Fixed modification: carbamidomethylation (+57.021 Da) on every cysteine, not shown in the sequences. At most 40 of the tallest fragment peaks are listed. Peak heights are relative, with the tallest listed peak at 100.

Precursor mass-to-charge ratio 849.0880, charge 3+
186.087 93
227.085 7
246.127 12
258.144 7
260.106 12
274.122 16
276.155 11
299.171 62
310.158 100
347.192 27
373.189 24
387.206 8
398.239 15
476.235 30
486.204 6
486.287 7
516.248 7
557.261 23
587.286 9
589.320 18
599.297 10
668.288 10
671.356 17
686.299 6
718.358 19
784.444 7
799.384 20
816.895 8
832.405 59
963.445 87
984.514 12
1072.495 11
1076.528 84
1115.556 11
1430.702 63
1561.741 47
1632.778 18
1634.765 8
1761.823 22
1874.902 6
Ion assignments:
ion	m/z
y2+ +EK	276.155
y3+ +A	347.192
y4+ +E	476.235
y5+ +I	589.320
y6+ +E	718.358
y7+ +N	832.405
y8+ +M	963.445
y9+ +L	1076.528
y10+ +K[Biotin]	1430.702
y11+ +M	1561.741
y12+ +A	1632.778
y12++	816.895
y13+ +E	1761.823
y14+ +I	1874.902
b2+ +GQ	186.087
b3+ +I	299.171
b4+ +V	398.239
b6+ +CI	671.356
b7+ +I	784.444
b9+ +EA	984.514
b10+ +M	1115.556
y2-H2O+	258.144
int(CI-CO)	246.127
int(VC)	260.106
int(CI)	274.122
int(IVC)	373.189
int(CII)	387.206
int(CIIE)	516.248
int(AMK[Biotin])	557.261
int(EAMK[Biotin])	686.299
Interpretation: GQIVCIIEAMK[Biotin]LMNEIEAEK (confidence 90%)
Mods: biotinylation on K11
Chemical formula: C109H185N27O34S4
Monoisotopic mass: 2544.2460 Da
Error: -1.5 ppm
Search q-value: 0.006
Neutral mass: 2544.242 Da
Residues whose order the peaks leave open: G1-Q2, C5-I6, E19-K20

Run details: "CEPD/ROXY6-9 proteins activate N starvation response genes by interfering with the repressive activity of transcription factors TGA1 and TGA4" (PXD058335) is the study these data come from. Organism of origin: Arabidopsis thaliana. The sample: strain: Col-0; material: root; treatment: biotin 150 µM, 1 h; extract: streptavidin pull-down of biotinylated proteins. For digestion, trypsin was used. Spectrometer: Q Exactive HF. Fragments with a clear isotope pattern were recalculated as singly charged ions.